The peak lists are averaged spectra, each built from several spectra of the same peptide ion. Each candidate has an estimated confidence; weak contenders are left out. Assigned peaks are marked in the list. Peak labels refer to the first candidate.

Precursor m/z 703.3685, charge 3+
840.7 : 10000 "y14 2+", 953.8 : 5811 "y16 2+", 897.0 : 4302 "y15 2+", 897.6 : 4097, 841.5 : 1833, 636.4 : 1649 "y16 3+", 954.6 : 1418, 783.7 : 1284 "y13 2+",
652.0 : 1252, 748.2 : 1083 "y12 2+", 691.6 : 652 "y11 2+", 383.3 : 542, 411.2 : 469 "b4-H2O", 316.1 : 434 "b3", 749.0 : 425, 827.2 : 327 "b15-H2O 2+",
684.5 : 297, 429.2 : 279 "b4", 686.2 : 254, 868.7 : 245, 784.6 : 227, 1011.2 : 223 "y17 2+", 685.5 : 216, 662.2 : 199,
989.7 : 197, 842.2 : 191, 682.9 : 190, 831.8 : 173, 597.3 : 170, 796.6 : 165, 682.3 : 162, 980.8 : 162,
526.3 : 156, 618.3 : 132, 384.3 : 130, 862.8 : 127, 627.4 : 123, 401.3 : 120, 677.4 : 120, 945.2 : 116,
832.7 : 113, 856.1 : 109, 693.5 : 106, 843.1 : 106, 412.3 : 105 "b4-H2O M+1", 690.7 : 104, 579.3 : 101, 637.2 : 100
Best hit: SDLLNALEEVIDNPFYKK [high, 99%]
Mods: none
Monoisotopic mass: 2107.0837 Da
Matched intensity: 65%
Protein match: UDP-glucuronosyltransferase 2B15 (Ugt2b15, P36511)
Protein positions: 424-441
Stretches of unproven order: E8-K18

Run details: Origin (species): Rattus norvegicus. Fragmentation was done with CID. Fragment tolerance: 0.5 m/z.